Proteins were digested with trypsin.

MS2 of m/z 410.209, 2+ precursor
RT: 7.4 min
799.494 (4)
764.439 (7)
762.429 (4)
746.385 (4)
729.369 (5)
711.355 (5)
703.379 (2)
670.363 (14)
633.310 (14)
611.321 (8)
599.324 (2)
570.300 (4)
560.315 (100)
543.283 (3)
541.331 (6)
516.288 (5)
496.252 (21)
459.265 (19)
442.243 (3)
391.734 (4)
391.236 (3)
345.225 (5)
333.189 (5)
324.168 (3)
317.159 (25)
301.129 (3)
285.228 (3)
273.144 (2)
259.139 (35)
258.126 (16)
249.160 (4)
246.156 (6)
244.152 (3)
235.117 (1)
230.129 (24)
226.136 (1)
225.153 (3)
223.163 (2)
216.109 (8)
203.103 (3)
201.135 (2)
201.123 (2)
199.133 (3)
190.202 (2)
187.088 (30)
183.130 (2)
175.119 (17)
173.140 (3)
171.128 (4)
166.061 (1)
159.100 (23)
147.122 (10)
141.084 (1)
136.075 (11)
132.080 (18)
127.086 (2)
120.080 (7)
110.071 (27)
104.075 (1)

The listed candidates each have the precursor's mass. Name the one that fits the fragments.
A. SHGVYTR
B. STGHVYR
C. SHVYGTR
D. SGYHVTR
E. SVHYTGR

Answer: E, SVHYTGR.

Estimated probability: 90%
Ions assigned:
y1 175.119
y3 333.189
y4 496.252
y5 633.310
y5++ 317.159
b3 324.168
b4-H2O++ 235.117
H immonium 110.071
Y immonium 136.075